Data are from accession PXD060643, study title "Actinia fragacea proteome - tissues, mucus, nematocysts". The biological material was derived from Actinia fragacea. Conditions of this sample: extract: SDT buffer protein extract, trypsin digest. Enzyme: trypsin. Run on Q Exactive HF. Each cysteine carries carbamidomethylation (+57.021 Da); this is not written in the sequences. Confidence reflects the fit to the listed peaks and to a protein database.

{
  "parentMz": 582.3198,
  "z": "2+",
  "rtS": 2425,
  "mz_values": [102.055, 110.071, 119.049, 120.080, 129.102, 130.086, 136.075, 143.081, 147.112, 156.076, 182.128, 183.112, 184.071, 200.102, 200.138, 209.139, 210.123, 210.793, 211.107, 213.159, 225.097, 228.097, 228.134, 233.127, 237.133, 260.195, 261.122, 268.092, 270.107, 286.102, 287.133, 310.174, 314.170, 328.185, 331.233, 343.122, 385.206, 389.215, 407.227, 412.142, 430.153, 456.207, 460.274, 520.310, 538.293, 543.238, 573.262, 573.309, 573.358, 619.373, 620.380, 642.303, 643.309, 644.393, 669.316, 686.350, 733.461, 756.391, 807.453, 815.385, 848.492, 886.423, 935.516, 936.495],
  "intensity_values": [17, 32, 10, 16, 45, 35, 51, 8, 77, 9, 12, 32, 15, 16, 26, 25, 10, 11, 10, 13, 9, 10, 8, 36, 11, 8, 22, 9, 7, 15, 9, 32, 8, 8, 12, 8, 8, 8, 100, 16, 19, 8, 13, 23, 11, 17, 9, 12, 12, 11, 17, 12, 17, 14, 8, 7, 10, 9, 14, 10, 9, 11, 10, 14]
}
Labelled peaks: 147.112 is y1 +K | 260.195 is y2 +I | 331.233 is y3 +A | 460.274 is y4 +E | 573.358 is y5 +I | 644.393 is y6 +A | 807.453 is y7 +Y | 936.495 is y8 +E | 228.134 is b2 +QV | 129.102 is y1-H2O | 130.086 is y1-NH3 | 210.123 is b2-H2O | 211.107 is b2-NH3 | 573.262 is b5-H2O | 686.350 is b6-H2O | 815.385 is b7-H2O | 886.423 is b8-H2O | 200.138 is a2 | 573.309 is precursor-H2O++ | 314.170 is internal AIE | 385.206 is internal AIEA | 102.055 is Imm-E | 136.075 is Imm-Y
Sequence: QVEYAIEAIK, confident
Modifications: none | Elemental formula: C53H86N12O17 | Theoretical neutral mass: 1162.6234 Da | Explained intensity: 39% | Protein: Proteasome subunit alpha type (LOC116305451, A0A6P8IZM9) | Protein positions: 23-32 | Precursor neutral mass: 1162.625 Da